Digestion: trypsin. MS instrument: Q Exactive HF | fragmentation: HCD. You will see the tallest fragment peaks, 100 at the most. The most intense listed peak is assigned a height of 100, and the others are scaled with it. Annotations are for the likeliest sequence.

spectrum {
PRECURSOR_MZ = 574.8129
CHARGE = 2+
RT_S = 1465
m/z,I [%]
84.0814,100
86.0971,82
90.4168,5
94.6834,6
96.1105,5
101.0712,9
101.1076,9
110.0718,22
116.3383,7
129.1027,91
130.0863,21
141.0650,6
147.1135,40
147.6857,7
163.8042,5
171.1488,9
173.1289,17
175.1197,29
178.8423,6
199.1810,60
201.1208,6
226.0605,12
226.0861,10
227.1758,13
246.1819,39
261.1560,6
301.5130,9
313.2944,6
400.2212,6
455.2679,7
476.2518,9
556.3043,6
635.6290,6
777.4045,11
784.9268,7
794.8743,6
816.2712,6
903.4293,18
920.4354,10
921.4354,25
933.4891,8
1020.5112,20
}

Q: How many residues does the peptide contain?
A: It has 11 residues.

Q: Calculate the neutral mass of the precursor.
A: Taking the proton mass 1.00728 off the m/z and then multiplying by 2 gives 1147.611 Da.

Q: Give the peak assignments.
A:
- y(1) +K, 147.1135
- y(2) +V, 246.1819
- y(7), 777.4045
- y(9) +GV, 933.4891
- y(10) +S, 1020.5112
- b(9), 903.4293
- y(1)-H2O, 129.1027
- y(1)-NH3, 130.0863
- b(5)-H2O, 455.2679
- a(1), 101.1076
- imm. K-NH3, 84.0814
- imm. L/I, 86.0971

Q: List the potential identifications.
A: KSGVTSLDDVK (99%)

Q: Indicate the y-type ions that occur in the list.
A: y1, y2, y7, y9 and y10.

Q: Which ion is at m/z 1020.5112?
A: The peak at m/z 1020.5112 belongs to y(10), i.e. the last 10 residues (SGVTSLDDVK), charge 1+.

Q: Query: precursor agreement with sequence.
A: We calculate m/z 574.8115, so the error is +2.4 ppm.

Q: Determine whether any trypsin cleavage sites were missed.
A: Missed sites: 1, after K1.